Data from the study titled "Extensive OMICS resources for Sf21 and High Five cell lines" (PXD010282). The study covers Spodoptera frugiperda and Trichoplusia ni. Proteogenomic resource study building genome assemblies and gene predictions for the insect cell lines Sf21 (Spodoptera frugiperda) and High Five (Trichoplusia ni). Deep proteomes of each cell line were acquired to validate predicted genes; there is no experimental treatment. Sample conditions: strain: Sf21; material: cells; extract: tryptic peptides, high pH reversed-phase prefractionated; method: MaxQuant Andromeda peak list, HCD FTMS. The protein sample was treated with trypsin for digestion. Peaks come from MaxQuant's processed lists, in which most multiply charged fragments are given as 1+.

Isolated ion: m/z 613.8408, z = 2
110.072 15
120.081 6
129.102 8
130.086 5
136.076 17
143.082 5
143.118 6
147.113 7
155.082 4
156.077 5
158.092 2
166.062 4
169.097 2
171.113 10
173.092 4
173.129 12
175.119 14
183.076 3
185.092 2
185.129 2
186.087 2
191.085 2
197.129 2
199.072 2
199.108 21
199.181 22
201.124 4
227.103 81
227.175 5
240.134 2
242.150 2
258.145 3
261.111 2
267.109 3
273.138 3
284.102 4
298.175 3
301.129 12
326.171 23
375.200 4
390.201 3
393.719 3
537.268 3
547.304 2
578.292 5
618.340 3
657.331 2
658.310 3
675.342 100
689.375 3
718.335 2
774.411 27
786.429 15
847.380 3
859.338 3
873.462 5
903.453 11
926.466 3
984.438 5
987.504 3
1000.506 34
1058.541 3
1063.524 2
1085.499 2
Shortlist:
1. LLPEVPSQTSR, 0.99
Calculated monoisotopic mass: 1225.6667 Da
Bonds covered: 6 of 10
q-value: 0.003
Neutral mass: 1225.667 Da
Stretches of unproven order: S7-S10
Marked peaks: {"y1": 175.119, "y5": 578.292, "y6": 675.342, "y7": 774.411, "y8": 903.453, "y9": 1000.506, "b2": 227.175, "y1-NH3": 158.092, "y6-H2O": 657.331, "y6-NH3": 658.310, "a2": 199.181, "int(PEV)": 326.171}